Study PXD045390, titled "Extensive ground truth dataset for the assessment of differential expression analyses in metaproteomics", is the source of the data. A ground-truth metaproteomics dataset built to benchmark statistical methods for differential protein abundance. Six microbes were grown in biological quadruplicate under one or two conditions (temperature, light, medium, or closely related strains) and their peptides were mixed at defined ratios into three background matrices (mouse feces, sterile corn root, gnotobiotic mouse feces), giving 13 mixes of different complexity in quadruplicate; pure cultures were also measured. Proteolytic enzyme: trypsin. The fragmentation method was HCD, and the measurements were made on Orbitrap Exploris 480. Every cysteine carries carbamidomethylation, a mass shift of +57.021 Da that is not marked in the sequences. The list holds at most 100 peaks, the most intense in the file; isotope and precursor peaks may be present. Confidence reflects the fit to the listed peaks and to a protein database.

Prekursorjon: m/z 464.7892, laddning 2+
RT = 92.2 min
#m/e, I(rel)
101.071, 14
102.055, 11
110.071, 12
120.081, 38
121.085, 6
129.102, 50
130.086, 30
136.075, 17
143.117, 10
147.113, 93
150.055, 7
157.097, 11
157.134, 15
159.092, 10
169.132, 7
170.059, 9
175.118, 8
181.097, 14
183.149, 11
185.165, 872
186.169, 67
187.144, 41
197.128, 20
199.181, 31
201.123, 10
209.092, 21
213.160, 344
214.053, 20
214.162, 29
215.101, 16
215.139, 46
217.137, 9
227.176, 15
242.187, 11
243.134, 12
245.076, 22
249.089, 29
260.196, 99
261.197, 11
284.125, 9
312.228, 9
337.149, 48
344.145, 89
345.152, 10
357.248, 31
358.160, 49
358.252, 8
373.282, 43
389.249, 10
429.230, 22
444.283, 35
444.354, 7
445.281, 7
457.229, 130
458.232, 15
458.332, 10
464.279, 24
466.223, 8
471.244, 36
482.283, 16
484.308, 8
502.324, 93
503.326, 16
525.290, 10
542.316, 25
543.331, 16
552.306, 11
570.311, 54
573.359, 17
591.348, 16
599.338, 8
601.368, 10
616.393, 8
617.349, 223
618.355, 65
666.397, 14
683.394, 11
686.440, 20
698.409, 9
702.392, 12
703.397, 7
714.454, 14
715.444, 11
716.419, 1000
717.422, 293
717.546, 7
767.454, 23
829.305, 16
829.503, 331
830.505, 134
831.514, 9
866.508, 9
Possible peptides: {"VLVDELLK": "confident"}
Molecular formula: C43H77N9O13
Precursor mass error: -0.3 ppm
Share of listed intensity explained: 83%
Bond coverage: 7 of 7
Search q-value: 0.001
Observed mass: 927.564 Da
Residues the ladder does not order: none
What each peak is: [(102.055, "imm. E"), (129.102, "y(1)-H2O"), (130.086, "y(1)-NH3"), (147.113, "y(1)"), (185.165, "a(2)"), (186.169, "a(2) iso1"), (199.181, "int(LL-CO)"), (213.160, "b(2)"), (214.162, "b(2) iso1"), (215.101, "int(VD)"), (215.139, "int(EL-CO)"), (227.176, "int(LL)"), (242.187, "y(2)-H2O"), (243.134, "int(EL)"), (245.076, "int(DE)"), (260.196, "y(2)"), (261.197, "y(2) iso1"), (312.228, "b(3)"), (344.145, "int(VDE)"), (345.152, "int(VDE) iso1"), (358.160, "int(DEL)"), (373.282, "y(3)"), (457.229, "int(LVDE)"), (458.232, "int(LVDE) iso1"), (471.244, "int(DELL)"), (484.308, "y(4)-H2O"), (502.324, "y(4)"), (503.326, "y(4) iso1"), (599.338, "y(5)-H2O"), (617.349, "y(5)"), (618.355, "y(5) iso1"), (698.409, "y(6)-H2O"), (716.419, "y(6)"), (717.422, "y(6) iso1"), (829.503, "y(7)"), (830.505, "y(7) iso1"), (831.514, "y(7) iso2")]